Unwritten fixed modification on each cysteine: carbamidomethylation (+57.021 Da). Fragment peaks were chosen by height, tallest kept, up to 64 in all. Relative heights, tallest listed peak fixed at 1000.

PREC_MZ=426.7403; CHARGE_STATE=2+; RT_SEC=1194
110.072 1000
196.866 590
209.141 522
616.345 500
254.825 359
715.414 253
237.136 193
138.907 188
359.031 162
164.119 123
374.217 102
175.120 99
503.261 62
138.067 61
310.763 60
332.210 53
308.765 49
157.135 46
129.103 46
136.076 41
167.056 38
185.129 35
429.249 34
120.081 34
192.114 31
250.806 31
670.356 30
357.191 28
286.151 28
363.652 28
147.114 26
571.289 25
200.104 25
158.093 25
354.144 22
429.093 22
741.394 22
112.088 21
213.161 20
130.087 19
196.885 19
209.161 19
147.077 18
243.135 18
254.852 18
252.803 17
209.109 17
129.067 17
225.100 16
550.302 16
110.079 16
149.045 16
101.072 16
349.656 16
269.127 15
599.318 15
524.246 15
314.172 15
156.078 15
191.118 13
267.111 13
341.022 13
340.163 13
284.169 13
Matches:
#1 HVLEAQR (0.99)
Mods: none | Molecular formula: C36H61N13O11 | Mass error: +5.5 ppm | Backbone bonds with an ion: 6 of 6 | From protein: Mcu1p (MCU1, Q5AKZ4) | Position in protein: 209-215 | Order not shown by the fragments: none
Ions assigned:
175.120  y1
374.217  y3
503.261  y4
616.345  y5
715.414  y6
237.136  b2
550.302  b5
158.093  y1-NH3
286.151  y2-NH3
357.191  y3-NH3
599.318  y5-NH3
332.210  b3-H2O
209.141  a2
200.104  internal AQ
213.161  internal VL
243.135  internal LE
314.172  internal LEA
101.072  imm Q
110.072  imm H
112.088  imm R-NH3

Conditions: Material from Candida albicans was analysed. The proteins had been digested by trypsin. Acquisition details: instrument LTQ Orbitrap Elite, fragmentation HCD.